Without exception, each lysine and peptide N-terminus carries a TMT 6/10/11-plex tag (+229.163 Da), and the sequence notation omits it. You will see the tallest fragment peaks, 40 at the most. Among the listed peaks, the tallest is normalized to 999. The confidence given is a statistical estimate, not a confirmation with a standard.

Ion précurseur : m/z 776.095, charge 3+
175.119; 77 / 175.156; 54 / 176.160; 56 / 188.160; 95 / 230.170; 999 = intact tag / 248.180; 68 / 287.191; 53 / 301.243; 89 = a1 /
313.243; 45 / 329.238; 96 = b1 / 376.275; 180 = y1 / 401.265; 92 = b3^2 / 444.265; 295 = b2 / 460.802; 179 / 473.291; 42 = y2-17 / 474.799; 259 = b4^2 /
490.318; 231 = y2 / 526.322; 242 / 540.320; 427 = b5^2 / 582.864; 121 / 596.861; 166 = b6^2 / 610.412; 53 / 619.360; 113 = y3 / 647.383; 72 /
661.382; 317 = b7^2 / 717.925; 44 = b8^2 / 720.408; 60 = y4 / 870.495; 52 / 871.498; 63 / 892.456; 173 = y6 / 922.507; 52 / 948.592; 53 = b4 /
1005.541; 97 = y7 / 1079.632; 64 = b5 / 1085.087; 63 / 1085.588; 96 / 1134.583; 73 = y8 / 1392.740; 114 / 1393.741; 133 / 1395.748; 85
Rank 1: VDKFMIELDGTENK
Estimated probability: 99%
Explained intensity: 69% | Protein's organism: Equus caballus | Precursor neutral mass: 2325.263 Da | Residues whose order the peaks leave open: D9-G10

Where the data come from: Sample: Equus caballus. The sample: strain: Thoroughbred; material: gluteus medius muscle; mixed groups: 5 RER-susceptible and 5 control horses in one TMT11 multiplex. The peptides come from proteins digested with trypsin. Instrument used: Q Exactive HF.